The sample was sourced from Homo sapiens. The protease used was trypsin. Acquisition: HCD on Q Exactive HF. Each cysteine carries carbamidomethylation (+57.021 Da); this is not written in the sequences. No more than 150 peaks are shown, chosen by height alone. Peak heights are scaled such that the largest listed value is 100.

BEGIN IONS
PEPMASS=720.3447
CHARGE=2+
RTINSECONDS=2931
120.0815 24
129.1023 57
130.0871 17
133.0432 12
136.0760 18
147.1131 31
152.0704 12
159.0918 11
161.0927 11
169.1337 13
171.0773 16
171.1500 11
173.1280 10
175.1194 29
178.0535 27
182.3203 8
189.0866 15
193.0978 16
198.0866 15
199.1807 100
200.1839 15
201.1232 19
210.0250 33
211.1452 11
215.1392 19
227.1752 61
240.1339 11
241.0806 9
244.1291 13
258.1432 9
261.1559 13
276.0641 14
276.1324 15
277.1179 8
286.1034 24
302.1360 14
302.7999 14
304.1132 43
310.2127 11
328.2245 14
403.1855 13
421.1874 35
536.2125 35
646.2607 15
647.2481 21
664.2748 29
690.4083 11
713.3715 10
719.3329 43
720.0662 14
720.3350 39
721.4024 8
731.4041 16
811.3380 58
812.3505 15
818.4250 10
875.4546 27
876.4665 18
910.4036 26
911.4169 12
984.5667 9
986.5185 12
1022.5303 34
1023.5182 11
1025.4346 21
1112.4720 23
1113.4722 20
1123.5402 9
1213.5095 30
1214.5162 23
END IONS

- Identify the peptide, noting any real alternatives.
  ILTSDVFQDCNK
Conf.: 0.99

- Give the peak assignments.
  120.0815 -> F immonium, 129.1023 -> y1-H2O, 130.0871 -> y1-NH3, 133.0432 -> C(cam) immonium, 147.1131 -> y1, 161.0927 -> int TS-CO, 171.0773 -> int TS-H2O, 189.0866 -> int TS, 199.1807 -> a2, 200.1839 -> a2 M+1, 215.1392 -> int LT, 227.1752 -> b2, 244.1291 -> y2-NH3, 261.1559 -> y2, 276.0641 -> int DC, 276.1324 -> int FQ, 286.1034 -> int TSD-H2O, 302.1360 -> int SDV, 304.1132 -> int TSD, 310.2127 -> b3-H2O, 328.2245 -> b3, 403.1855 -> int TSDV, 421.1874 -> y3, 536.2125 -> y4, 646.2607 -> y5-H2O, 647.2481 -> y5-NH3, 664.2748 -> y5, 811.3380 -> y6, 910.4036 -> y7, 1025.4346 -> y8, 1112.4720 -> y9, 1113.4722 -> y9 M+1, 1213.5095 -> y10, 1214.5162 -> y10 M+1